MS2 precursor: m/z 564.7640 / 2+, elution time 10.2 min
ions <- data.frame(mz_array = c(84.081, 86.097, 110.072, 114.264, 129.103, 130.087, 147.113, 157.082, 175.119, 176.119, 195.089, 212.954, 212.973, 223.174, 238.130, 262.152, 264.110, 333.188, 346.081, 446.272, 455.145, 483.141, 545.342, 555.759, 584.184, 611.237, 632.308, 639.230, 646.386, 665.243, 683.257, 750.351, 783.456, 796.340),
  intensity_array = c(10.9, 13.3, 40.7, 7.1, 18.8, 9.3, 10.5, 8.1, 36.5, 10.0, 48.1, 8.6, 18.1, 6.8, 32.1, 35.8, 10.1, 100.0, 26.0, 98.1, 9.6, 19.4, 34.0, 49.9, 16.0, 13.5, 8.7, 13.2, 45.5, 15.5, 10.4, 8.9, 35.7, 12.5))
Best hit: HGC[Trioxidation]HTVIASR, probability 90%
Molecular formula: C44H73N17O16S
Bond coverage: 8 of 9
Protein: Peroxisomal 2,4-dienoyl-CoA reductase [(3E)-enoyl-CoA-producing] (DECR2, Q3ZBW6)
Species: Bos taurus
Neutral mass: 1127.513 Da
Fragment ions: {"L/I immonium": 86.097, "H immonium": 110.072, "y1": 175.119, "b2": 195.089, "y2": 262.152, "y3": 333.188, "b3": 346.081, "y4": 446.272, "a4": 455.145, "b4": 483.141, "y5": 545.342, "precursor-H2O²⁺": 555.759, "b5": 584.184, "y6": 646.386, "b6-H2O": 665.243, "b6": 683.257, "y7": 783.456, "b7": 796.340}

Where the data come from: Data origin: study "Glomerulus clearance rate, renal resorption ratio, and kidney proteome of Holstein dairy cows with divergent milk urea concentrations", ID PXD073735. Sample: Bos taurus. Sample conditions: strain: German Holstein; material: kidney cortex and medulla; medium: total mixed ration, 15% crude protein. Cleaved with trypsin. The instrument was Q Exactive HF.